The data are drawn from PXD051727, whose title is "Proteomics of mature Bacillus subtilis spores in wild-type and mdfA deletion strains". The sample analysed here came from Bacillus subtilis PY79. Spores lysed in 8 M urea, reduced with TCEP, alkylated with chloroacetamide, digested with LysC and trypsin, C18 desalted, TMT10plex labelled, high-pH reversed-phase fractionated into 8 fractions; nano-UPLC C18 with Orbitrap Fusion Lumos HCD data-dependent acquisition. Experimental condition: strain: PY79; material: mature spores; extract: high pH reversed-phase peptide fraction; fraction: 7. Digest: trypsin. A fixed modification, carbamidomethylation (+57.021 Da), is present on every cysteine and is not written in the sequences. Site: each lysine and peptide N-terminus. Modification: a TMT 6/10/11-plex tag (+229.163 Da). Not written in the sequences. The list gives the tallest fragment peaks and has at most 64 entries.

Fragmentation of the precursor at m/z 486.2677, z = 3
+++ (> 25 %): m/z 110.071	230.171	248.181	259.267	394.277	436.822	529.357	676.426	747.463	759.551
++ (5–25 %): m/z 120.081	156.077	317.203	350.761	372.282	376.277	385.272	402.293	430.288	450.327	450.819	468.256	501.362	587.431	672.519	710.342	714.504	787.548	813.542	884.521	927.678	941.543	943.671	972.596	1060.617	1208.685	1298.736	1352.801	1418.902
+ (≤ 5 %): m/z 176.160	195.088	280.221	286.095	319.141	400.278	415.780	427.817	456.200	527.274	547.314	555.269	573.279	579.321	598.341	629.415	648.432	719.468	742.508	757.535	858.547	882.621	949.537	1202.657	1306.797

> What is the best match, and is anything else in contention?
1. SLVFAHGFNVH	0.99

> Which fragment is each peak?
110.071 -> immonium H, 529.357 -> b3, 676.426 -> b4, 230.171 -> tag ion, 747.463 -> b5, 156.077 -> y1, 430.288 -> b2, 941.543 -> b7, 120.081 -> immonium F, 884.521 -> b6, 317.203 -> b1, 501.362 -> a3, 710.342 -> y6, 402.293 -> a2, 1202.657 -> b9, 573.279 -> y5, 648.432 -> a4, 319.141 -> GFN internal, 456.200 -> HGFN internal, 719.468 -> a5

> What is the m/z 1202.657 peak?
At m/z 1202.657: b9, corresponding to the first 9 residues (SLVFAHGFN), charge 1+.

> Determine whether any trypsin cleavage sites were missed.
Count: 0.